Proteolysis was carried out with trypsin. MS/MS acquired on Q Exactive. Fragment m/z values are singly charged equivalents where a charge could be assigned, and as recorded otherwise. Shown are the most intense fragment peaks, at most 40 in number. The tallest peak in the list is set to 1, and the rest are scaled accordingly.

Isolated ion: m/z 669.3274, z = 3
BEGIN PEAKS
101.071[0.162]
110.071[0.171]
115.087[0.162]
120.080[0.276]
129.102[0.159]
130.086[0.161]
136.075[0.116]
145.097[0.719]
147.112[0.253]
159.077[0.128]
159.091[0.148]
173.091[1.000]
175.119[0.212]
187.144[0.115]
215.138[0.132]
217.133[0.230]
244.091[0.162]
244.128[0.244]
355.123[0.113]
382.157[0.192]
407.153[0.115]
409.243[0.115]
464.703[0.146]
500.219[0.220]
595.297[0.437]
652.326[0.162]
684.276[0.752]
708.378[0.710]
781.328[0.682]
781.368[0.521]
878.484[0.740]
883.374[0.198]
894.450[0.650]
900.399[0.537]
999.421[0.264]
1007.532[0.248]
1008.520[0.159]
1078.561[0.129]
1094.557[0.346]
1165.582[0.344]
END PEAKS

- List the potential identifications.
  - VM(ox)HEGNPFAILENEYVK (prob. 85%)
- VMH(ox)EGNPFAILENEYVK (prob. 10%)
Too few site-determining ions to place the modification firmly.

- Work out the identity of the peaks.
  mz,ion
110.071,H immonium
120.080,F immonium
129.102,y1-H2O
130.086,y1-NH3
136.075,Y immonium
147.112,y1
244.091,int(EN)
382.157,b7-H2O++
407.153,int(NEY)
409.243,y3
464.703,b8++
500.219,b9++
652.326,y5
684.276,b6
781.328,b7
781.368,y6
894.450,y7
999.421,b9
1007.532,y8
1078.561,y9

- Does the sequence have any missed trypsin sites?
  Count: 0.